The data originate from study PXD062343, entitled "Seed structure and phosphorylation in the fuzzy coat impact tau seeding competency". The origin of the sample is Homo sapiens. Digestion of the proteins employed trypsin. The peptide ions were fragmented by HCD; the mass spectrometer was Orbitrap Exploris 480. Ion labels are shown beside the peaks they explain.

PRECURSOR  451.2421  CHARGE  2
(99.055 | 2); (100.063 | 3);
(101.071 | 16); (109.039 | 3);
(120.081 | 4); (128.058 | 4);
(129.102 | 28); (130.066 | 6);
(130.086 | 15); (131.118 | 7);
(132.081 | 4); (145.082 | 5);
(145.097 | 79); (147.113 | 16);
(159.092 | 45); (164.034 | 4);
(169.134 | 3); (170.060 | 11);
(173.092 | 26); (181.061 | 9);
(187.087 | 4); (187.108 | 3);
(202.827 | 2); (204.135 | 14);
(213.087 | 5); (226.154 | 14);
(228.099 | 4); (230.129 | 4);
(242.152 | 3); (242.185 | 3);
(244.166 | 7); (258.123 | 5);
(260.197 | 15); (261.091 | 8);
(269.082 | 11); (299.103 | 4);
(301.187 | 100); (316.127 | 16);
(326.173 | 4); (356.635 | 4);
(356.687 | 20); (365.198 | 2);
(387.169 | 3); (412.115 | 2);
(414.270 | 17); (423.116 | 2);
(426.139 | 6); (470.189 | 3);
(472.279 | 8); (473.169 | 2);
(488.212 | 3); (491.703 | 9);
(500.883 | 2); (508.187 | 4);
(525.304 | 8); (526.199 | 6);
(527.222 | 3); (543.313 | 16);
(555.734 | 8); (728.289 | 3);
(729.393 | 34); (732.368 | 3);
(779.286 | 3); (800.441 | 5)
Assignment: no reliable match